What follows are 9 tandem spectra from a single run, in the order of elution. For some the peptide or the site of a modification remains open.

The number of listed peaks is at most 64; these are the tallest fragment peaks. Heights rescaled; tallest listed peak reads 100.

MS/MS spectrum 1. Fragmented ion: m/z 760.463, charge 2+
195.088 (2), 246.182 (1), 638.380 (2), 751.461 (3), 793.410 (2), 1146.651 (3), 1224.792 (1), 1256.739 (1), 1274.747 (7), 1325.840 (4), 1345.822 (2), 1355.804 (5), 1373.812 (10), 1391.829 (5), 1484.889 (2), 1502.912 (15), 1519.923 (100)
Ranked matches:
  GHTNNLRPKKKVK: very high
Theoretical neutral mass: 1518.9107 Da; Matched intensity: 86%; Cleavages seen: 6 of 12
Ions assigned: b2 195.088, y2 246.182, prec-H2O^2 751.461, b7 793.410, b10 1146.651, y10 1224.792, b11-H2O 1256.739, b11 1274.747, y11 1325.840, a12 1345.822, b12-H2O 1355.804, b12 1373.812, prec 1519.923

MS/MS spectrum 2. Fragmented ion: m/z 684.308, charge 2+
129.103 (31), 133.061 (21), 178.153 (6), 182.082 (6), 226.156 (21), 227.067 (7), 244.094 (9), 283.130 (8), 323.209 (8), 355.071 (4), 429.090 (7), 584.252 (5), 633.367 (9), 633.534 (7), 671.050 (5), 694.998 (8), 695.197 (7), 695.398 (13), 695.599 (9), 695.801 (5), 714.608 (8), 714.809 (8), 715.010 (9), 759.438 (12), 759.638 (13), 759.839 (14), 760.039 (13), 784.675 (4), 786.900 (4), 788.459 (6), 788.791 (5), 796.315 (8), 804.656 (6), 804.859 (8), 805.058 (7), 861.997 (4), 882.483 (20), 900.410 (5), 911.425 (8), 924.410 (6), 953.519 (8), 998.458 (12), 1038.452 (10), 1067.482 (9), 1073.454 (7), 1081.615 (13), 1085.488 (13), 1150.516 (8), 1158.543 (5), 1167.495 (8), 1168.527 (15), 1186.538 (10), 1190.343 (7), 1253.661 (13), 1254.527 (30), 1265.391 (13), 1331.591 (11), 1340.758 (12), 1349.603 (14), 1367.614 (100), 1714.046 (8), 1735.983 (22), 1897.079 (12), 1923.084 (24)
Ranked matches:
  LSENKSHDSSTY: very high
Theoretical neutral mass: 1366.6001 Da; Matched intensity: 34%; Cleavages seen: 9 of 11
Ions assigned: y1 182.082, y2 283.130, y10^2 584.252, y7 796.315, b8 911.425, y8 924.410, b9 998.458, y9 1038.452, b10-H2O 1067.482, b10 1085.488, a11 1158.543, y10 1167.495, b11-H2O 1168.527, b11 1186.538, y11 1254.527, prec 1367.614

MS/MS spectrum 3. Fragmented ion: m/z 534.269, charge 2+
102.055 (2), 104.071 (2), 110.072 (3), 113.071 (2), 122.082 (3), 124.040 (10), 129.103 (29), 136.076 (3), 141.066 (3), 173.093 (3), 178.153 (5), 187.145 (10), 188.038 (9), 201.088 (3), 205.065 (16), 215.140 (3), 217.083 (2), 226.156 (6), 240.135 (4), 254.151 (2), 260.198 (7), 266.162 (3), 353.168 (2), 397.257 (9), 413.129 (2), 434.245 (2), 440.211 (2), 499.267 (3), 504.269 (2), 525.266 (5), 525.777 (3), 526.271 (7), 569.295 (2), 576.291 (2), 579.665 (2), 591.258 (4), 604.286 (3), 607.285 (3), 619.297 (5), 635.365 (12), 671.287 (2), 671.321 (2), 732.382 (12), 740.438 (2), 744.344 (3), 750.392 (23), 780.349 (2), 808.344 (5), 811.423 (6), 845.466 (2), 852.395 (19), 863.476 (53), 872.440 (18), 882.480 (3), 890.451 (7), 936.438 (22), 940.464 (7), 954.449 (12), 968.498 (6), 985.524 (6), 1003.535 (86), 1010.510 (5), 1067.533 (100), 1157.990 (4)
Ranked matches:
  GM(ox)LDTHHKL: very high
Theoretical neutral mass: 1066.5230 Da; Matched intensity: 51%; Cleavages seen: 7 of 8
Ions assigned: imm(H) 110.072, b2-CH4SO 141.066, b2 205.065, b3-CH4SO 254.151, y2 260.198, y3 397.257, int(THHK) 504.269, prec-H2O^2 525.266, b6-CH4SO 607.285, y5 635.365, b6 671.287, y6-H2O 732.382, b7-CH4SO 744.344, y6 750.392, a7 780.349, b7 808.344, y7-H2O 845.466, y7 863.476, b8-CH4SO 872.440, b8 936.438, y8 1010.510, prec 1067.533

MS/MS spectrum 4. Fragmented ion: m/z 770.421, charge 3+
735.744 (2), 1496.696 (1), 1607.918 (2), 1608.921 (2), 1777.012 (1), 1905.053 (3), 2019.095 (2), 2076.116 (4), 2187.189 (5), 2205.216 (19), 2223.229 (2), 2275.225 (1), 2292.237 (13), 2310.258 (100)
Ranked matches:
  IQRTPKIQVYSRHPAENGKS: low
Ions assigned: b13 1607.918, b13 iso1 1608.921, b16 1905.053, b17 2019.095, b18 2076.116, b19-NH3 2187.189

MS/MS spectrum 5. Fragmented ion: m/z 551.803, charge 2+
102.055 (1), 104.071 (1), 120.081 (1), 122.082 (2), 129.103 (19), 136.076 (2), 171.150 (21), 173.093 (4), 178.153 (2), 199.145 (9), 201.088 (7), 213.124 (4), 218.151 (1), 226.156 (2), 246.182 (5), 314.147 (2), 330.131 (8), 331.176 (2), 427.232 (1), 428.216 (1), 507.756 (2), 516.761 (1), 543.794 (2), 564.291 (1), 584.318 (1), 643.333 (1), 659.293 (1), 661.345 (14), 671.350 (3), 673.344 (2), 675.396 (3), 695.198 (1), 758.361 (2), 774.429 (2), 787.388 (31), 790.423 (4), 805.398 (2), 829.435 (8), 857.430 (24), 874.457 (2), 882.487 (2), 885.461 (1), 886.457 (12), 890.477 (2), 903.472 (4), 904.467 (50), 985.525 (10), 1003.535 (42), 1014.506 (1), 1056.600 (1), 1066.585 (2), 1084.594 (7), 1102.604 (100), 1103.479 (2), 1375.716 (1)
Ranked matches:
  VVNDRSWKV: very high
Theoretical neutral mass: 1101.5931 Da; Matched intensity: 67%; Cleavages seen: 8 of 8
Ions assigned: a2 171.150, b2 199.145, y2 246.182, b4 428.216, b5 584.318, b6 671.350, y5 675.396, y6 790.423, a7 829.435, b7 857.430, y7-H2O 886.457, y7 904.467, b8 985.525, y8 1003.535, prec 1102.604

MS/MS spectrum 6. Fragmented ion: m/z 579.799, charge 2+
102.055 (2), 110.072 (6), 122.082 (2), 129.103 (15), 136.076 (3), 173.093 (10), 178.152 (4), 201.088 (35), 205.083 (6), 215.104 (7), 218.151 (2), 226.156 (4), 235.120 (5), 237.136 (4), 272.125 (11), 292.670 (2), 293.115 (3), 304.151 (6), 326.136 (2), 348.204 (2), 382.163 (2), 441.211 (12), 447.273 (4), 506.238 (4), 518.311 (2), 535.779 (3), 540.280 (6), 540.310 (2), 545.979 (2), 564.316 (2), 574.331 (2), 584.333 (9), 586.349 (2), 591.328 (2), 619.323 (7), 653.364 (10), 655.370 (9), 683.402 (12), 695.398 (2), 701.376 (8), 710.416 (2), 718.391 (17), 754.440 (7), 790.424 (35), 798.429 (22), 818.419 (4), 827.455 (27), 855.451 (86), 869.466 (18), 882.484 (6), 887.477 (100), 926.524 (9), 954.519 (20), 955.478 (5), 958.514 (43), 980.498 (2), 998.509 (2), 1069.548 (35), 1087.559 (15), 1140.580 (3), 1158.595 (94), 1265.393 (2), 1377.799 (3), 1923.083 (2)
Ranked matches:
  AEAPHLVHVDA: very high
Theoretical neutral mass: 1157.5829 Da; Matched intensity: 83%; Cleavages seen: 10 of 10
Ions assigned: imm(E) 102.055, imm(H) 110.072, a2 173.093, b2 201.088, y2 205.083, int(VD) 215.104, int(PH) 235.120, int(VH) 237.136, b3 272.125, y3 304.151, int(PHL) 348.204, y4 441.211, int(PHLV) 447.273, b5 506.238, y5 540.280, int(PHLVH) 584.333, a6 591.328, b6 619.323, y6 653.364, int(PHLVHV) 683.402, b7 718.391, y7 790.424, a8 827.455, b8 855.451, y8-H2O 869.466, y8 887.477, a9 926.524, b9 954.519, y9 958.514, b10 1069.548, y10 1087.559, prec 1158.595

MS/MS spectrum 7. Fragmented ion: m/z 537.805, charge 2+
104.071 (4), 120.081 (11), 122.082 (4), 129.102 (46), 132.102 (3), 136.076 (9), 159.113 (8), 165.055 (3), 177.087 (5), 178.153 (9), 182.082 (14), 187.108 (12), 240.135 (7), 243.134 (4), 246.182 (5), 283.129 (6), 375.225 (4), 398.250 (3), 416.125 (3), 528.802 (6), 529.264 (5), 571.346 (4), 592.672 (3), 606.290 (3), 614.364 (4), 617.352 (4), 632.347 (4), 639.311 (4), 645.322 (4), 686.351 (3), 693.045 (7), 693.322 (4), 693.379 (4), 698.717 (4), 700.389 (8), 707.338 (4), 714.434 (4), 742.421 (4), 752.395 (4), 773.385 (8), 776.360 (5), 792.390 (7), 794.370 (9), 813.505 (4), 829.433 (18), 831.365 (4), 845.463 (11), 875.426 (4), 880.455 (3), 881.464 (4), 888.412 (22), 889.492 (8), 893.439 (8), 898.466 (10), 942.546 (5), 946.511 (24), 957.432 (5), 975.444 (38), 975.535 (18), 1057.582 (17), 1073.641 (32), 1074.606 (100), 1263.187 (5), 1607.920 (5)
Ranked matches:
  KTDLLEEKV: high
Theoretical neutral mass: 1073.5968 Da; Matched intensity: 30%; Cleavages seen: 6 of 8
Ions assigned: y2 246.182, y3 375.225, prec-H2O^2 528.802, b5 571.346, y5 617.352, b6 700.389, b7 829.433, y7 845.463, y8 946.511, prec 1074.606
Likely co-fragmented peptide: VSDSKQFTY, charge 2, m/z 537.76; its peaks: y1 182.082, b2 187.108, y2 283.129, b6 645.322, y5 686.351, y6 773.385, b7 792.390, y7 888.412, b8 893.439, y8 975.444

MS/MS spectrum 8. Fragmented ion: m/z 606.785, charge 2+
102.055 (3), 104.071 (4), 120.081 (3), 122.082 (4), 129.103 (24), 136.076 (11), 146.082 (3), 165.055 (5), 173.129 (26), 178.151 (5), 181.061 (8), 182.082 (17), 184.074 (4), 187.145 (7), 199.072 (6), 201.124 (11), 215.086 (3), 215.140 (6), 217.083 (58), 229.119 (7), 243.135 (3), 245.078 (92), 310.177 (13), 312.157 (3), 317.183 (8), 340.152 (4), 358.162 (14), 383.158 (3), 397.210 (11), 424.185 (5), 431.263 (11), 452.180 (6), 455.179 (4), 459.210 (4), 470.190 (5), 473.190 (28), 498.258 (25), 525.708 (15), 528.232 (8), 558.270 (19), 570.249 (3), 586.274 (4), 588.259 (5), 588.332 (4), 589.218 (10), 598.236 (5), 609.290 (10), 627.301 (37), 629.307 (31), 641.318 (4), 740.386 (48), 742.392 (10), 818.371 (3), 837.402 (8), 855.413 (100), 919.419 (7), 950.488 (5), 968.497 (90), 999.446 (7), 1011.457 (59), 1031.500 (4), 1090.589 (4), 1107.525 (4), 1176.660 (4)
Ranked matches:
  DELDIETSKY: very high
Theoretical neutral mass: 1211.5558 Da; Matched intensity: 65%; Cleavages seen: 8 of 9
Ions assigned: imm(E) 102.055, imm(Y) 136.076, y1 182.082, int(LD-CO) 201.124, int(EL-CO) 215.140, a2 217.083, int(LD) 229.119, int(EL) 243.135, b2 245.078, y2 310.177, int(TSK) 317.183, b3-H2O 340.152, b3 358.162, y3 397.210, b4-H2O 455.179, int(DIET) 459.210, b4 473.190, y4 498.258, b5 586.274, y5-H2O 609.290, y5 627.301, y6 740.386, y7-H2O 837.402, y7 855.413, y8-H2O 950.488, y8 968.497, b9 1031.500

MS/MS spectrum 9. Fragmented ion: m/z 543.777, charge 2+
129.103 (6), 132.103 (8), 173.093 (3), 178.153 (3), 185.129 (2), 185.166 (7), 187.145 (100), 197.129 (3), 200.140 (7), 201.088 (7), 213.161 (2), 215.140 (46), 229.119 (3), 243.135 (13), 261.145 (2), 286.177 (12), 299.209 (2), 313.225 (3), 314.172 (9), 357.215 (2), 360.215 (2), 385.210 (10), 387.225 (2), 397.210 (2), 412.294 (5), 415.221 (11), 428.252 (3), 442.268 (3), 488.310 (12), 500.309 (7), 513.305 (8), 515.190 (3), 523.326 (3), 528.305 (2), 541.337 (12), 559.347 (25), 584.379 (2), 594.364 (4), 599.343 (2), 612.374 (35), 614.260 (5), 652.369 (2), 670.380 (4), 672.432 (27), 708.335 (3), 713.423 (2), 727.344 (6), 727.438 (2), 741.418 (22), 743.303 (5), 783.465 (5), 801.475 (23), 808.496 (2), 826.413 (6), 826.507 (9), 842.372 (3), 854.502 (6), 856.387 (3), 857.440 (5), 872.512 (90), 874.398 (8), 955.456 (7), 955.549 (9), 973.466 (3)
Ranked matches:
  LVDDHFVEL: high
Theoretical neutral mass: 1085.5393 Da; Matched intensity: 10%; Cleavages seen: 5 of 8
Ions assigned: y1 132.103, a2 185.166, b2 213.161, y2-H2O 243.135, y2 261.145, y3 360.215, b6 727.344, b7 826.413, y7-H2O 856.387, y7 874.398, b8 955.456, y8 973.466
Likely co-fragmented peptide: TLAEIAKVEL, charge 2, m/z 543.82; its peaks: b2 215.140, b3 286.177, b4 415.221, y4 488.310, b5 528.305, y5 559.347, b6 599.343, y6 672.432, b7 727.438, y7 801.475, b8 826.507, y8 872.512, b9 955.549

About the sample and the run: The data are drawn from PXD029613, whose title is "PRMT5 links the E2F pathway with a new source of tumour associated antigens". Material from Homo sapiens was analysed. Immunopeptidomics of HLA class I peptides from HCT116 colon cancer cells treated with the PRMT5 inhibitor T1-44 or DMSO vehicle. The aim is to find retained-intron-derived peptides presented on MHC class I after PRMT5 inhibition. HLA class I complexes immunoprecipitated with W6/32 antibody, eluted with acetic acid, peptides separated on ProSwift RP-1S into two pooled fractions (even/odd), label-free, Orbitrap Fusion Lumos. Conditions of this sample: strain: HCT116; material: colon cancer cells. Digestion: none; peptides measured without protease treatment. Instrument of acquisition: Orbitrap Fusion Lumos.